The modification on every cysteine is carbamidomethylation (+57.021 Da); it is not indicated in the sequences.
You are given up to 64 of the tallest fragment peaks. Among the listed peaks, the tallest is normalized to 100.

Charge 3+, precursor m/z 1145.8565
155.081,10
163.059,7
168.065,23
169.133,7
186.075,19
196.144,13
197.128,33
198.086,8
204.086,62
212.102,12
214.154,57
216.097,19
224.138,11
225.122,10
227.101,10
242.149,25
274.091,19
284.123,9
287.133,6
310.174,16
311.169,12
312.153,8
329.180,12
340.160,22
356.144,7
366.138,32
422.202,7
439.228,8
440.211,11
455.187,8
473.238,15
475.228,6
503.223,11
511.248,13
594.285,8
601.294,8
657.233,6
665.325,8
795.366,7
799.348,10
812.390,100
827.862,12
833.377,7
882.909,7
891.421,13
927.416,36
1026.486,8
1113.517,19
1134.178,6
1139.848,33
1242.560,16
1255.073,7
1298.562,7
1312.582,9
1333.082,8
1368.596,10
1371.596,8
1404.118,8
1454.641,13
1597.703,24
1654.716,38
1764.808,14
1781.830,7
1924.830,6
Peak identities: 310.174: y(2) +YK, 473.238: y(3) +Y, 601.294: y(4) +Q, 812.390: y(6) +PN, 927.416: y(7) +D, 1026.486: y(8) +V, 1113.517: y(9) +S, 1242.560: y(10) +E, 1371.596: y(11) +E, 1597.703: y(13) +PE, 799.348: y(13)++, 1654.716: y(14) +G, 827.862: y(14)++, 1333.082: y(24)++, 1368.596: y(25)++ +A, 1404.118: y(26)++ +A, 1454.641: y(27)++ +T, 242.149: b(2) +QL, 329.180: b(3) +S, 1781.830: b(18), 891.421: b(18)++, 1255.073: b(25)++, 1312.582: b(26)++ +D, 795.366: y(6)-NH3, 224.138: b(2)-H2O, 225.122: b(2)-NH3, 311.169: b(3)-H2O, 312.153: b(3)-NH3, 439.228: b(4)-H2O, 440.211: b(4)-NH3, 511.248: b(5)-NH3, 833.377: b(17)-NH3++, 1764.808: b(18)-NH3, 882.909: b(18)-NH3++, 214.154: a(2), 1139.848: prec-H2O+++, 155.081: internal GP, 198.086: internal SQ-H2O, 212.102: internal PN, 216.097: internal SQ, 227.101: internal PE, 284.123: internal GPE, 287.133: internal SQA, 340.160: internal HTT, 356.144: internal PEE, 455.187: internal QYY, 503.223: internal PNQY
Possible sequences:
#1 QLSQATAAATNHTTDNGVGPEEESVDPNQYYK 0.99
Modified residues: none
Molecular formula: C144H219N41O57
Error: -0.6 ppm
Explained intensity: 73%
Observed mass: 3434.548 Da
Order not fixed by the main ion series: Q1-L2, Q4-A5, A9-V18, P20-E21, P27-N28, Y31-K32

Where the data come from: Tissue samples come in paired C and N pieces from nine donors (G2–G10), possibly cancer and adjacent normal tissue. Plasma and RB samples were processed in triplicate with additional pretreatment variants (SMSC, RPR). The proteins had been digested by trypsin. Acquired with HCD fragmentation.